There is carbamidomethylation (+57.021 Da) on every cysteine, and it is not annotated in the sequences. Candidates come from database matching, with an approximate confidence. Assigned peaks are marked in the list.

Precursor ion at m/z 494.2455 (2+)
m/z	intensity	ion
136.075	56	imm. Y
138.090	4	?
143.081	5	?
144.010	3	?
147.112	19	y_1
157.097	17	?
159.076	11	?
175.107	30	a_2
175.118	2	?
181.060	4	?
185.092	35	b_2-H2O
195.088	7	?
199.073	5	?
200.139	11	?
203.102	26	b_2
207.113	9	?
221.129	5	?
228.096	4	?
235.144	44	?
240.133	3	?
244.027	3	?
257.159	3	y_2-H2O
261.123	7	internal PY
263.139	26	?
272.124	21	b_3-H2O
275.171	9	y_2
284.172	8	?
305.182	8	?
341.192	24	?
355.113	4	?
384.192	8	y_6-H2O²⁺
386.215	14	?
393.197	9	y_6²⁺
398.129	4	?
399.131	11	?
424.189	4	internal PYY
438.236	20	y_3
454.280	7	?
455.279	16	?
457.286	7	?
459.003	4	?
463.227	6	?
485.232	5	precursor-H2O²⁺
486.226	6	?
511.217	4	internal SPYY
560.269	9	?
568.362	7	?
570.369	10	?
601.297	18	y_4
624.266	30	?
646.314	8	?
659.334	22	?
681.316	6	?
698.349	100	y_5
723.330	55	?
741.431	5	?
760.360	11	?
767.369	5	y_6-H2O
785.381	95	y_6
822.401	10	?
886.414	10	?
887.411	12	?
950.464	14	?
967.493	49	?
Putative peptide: TTSPYYQK [90%]
Molecular formula: C45H66N10O15
Calculated monoisotopic mass: 986.4709 Da
Precursor mass error: +5.6 ppm
Matched intensity: 47%
Backbone bonds with an ion: 6 of 7
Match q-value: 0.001
Specificity: one end was not made by the enzyme
Order taken from the database: none

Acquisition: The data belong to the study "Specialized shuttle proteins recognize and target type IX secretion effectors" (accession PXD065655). Derived from Flavobacterium johnsoniae. Conditions of this sample: strain: CJ1827 (streptomycin-resistant derivative of ATCC 17061); material: cell lysate; medium: Casitone Yeast Extract (CYE); extract: anti-GFP co-immunoprecipitation after DSSO cross-linking. Protein cleavage by trypsin. Spectra from Q Exactive Plus. Charge deconvolution was applied to those fragments whose charge was readable.